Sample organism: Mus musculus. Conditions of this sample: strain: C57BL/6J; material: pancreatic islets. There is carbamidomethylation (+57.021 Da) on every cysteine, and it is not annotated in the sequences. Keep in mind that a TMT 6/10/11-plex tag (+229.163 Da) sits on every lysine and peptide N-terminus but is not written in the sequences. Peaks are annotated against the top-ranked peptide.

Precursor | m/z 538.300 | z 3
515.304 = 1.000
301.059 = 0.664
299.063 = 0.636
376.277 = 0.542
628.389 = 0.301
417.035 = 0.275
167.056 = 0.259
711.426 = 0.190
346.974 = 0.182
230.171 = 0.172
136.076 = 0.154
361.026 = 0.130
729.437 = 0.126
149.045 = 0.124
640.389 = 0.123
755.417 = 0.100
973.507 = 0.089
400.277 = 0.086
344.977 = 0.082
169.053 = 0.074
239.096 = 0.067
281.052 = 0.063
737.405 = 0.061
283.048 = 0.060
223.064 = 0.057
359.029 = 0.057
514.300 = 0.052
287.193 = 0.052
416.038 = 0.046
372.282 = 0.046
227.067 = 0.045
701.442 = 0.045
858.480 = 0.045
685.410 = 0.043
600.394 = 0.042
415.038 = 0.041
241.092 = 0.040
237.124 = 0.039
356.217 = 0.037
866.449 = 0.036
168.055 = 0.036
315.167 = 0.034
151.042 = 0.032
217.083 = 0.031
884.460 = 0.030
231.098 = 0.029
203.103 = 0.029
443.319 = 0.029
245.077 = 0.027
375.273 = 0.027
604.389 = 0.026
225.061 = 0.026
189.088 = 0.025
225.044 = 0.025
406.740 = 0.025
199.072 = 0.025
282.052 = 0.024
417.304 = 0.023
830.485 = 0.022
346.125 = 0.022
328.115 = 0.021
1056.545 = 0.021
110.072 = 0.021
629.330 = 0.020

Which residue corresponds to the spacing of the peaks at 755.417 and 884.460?
Taking the difference yields 129.043, in agreement with glutamate (E), residue mass 129.043.

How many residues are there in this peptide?
10 residues in total.

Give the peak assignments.
m/z 376.28: y1
m/z 640.39: y3
m/z 755.42: y4
m/z 884.46: y5
m/z 287.19: b1
m/z 400.28: b2
m/z 515.30: b3
m/z 628.39: b4
m/z 729.44: b5
m/z 858.48: b6
m/z 973.51: b7
m/z 737.41: y4-H2O
m/z 866.45: y5-H2O
m/z 711.43: b5-H2O
m/z 1056.55: b8-H2O
m/z 372.28: a2
m/z 600.39: a4
m/z 701.44: a5
m/z 830.49: a6
m/z 189.09: int. DT-CO
m/z 199.07: int. DT-H2O
m/z 203.10: int. TE-CO
m/z 217.08: int. DT
m/z 227.07: int. ED-H2O
m/z 231.10: int. TE
m/z 245.08: int. ED
m/z 328.12: int. TED-H2O
m/z 346.13: int. TED
m/z 136.08: immonium Y
m/z 230.17: intact tag

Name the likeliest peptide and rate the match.
1. GLN(deam)LTEDTYK, probability 0.99

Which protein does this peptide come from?
Galectin-3-binding protein (Lgals3bp, Q07797), residues 396 to 405.

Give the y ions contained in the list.
y1, y3, y4 and y5.